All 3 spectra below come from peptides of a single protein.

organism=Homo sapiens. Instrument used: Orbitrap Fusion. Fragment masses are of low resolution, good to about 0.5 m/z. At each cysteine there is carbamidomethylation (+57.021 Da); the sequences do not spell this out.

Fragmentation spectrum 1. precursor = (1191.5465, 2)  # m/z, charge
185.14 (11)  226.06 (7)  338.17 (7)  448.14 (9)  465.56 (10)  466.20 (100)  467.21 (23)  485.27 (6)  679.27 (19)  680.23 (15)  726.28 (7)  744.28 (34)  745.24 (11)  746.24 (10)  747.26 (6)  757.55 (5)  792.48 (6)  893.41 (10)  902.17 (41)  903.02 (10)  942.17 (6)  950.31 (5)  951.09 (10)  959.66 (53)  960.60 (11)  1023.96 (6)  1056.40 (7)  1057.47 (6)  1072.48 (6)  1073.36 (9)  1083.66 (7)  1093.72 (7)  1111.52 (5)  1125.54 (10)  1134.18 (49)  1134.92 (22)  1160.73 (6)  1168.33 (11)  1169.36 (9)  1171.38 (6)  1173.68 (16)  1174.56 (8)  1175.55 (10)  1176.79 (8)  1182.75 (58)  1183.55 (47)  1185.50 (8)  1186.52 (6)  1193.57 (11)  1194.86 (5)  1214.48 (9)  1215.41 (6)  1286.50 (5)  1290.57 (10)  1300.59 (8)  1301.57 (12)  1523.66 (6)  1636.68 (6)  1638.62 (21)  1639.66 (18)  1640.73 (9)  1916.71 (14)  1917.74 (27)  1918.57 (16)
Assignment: DSFDDR[Label:13C(6)15N(4)]GPSLNPVLDYDHGSR[Label:13C(6)15N(4)]
Reliability: 0.99
Ion assignments: 185.14 [y1] | 448.14 [y4-H2O] | 466.20 [y4] | 467.21 [y4 isotope] | 726.28 [y6-H2O] | 744.28 [y6] | 745.24 [y6 isotope] | 902.17 [y16++] | 959.66 [y17++] | 1072.48 [a10] | 1134.18 [y20++] | 1168.33 [y10] | 1169.36 [y10 isotope] | 1182.75 [precursor-H2O++] | 1214.48 [b11] | 1215.41 [b11 isotope] | 1523.66 [b14] | 1636.68 [y15] | 1638.62 [b15] | 1639.66 [b15 isotope] | 1916.71 [b17] | 1917.74 [y17] | 1918.57 [y17 isotope]

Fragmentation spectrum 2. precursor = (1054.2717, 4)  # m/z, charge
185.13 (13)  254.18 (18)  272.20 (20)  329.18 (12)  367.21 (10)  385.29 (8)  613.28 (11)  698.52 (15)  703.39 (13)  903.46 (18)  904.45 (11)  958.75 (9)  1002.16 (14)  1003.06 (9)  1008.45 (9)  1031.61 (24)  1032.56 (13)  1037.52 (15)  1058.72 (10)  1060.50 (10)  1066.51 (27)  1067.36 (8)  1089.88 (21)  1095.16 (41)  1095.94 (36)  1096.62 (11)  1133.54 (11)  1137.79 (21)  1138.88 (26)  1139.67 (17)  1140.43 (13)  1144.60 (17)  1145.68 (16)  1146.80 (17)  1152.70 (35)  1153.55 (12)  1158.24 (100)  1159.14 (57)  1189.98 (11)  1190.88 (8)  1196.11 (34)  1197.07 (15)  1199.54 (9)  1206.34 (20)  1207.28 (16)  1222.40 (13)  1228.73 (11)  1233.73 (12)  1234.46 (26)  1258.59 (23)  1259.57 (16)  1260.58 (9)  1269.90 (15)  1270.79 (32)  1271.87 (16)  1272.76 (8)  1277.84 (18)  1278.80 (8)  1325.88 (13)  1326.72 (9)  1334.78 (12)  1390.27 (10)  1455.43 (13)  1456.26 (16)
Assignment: LASLMNLGMSSSLNQQGAHSALSSASTSSHNLQSIFNIGSR[Label:13C(6)15N(4)]
Reliability: 0.99
Ion assignments: 185.13 [y1 or b2] | 254.18 [b3-H2O or y2-H2O] | 272.20 [y2 or b3] | 329.18 [y3] | 367.21 [b4-H2O] | 385.29 [b4] | 613.28 [b6-NH3] | 698.52 [y12++] | 703.39 [y6] | 903.46 [y8] | 904.45 [y8 isotope] | 1008.45 [y29+++] | 1031.61 [y9] | 1032.56 [y9 isotope] | 1037.52 [y30+++] | 1058.72 [y20++] | 1066.51 [y31+++] | 1095.16 [y32+++] | 1137.79 [y22++] | 1144.60 [y10] | 1158.24 [y34+++] | 1206.34 [y23++] | 1258.59 [y11] | 1259.57 [y11 isotope] | 1455.43 [y28++]

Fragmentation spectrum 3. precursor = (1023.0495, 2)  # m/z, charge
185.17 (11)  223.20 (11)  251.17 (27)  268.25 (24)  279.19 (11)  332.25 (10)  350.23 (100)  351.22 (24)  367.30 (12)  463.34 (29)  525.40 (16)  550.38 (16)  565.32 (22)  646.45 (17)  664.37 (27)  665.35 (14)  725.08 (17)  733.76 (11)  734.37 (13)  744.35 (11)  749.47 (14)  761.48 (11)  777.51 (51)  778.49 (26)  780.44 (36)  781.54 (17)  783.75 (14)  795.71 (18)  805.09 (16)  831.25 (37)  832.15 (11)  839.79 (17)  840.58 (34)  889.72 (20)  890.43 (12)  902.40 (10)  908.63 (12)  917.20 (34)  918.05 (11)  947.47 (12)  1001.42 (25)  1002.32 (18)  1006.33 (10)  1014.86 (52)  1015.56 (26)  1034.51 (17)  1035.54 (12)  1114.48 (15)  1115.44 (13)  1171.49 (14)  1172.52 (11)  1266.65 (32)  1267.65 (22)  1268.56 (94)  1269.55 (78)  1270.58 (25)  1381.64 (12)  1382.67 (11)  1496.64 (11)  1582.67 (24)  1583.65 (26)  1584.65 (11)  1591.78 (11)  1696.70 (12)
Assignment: VIHLSNLPHSGYSDSAVLK[Label:13C(6)15N(2)]
Reliability: 0.99
Ion assignments: 185.17 [a2] | 251.17 [y2-NH3] | 268.25 [y2] | 332.25 [b3-H2O] | 350.23 [b3] | 351.22 [b3 isotope] | 367.30 [y3] | 463.34 [b4] | 525.40 [y5] | 550.38 [b5] | 646.45 [b6-H2O] | 664.37 [b6] | 665.35 [b6 isotope] | 749.47 [a7] | 777.51 [b7] | 778.49 [b7 isotope] | 890.43 [y8] | 917.20 [y17++] | 947.47 [y9] | 1014.86 [precursor-NH3++] | 1034.51 [y10] | 1035.54 [y10 isotope] | 1171.49 [y11] | 1172.52 [y11 isotope] | 1268.56 [y12] | 1269.55 [y12 isotope] | 1381.64 [y13] | 1382.67 [y13 isotope] | 1582.67 [y15] | 1583.65 [y15 isotope]

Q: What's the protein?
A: Matrin-3 (MATR3, P43243).

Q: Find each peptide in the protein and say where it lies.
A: LASLMNLGMSSSLNQQGAHSALSSASTSSHNLQSIFNIGSR (52-92), DSFDDRGPSLNPVLDYDHGSR (187-207), VIHLSNLPHSGYSDSAVLK (497-515).

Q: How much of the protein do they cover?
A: 81/847 residues (10%).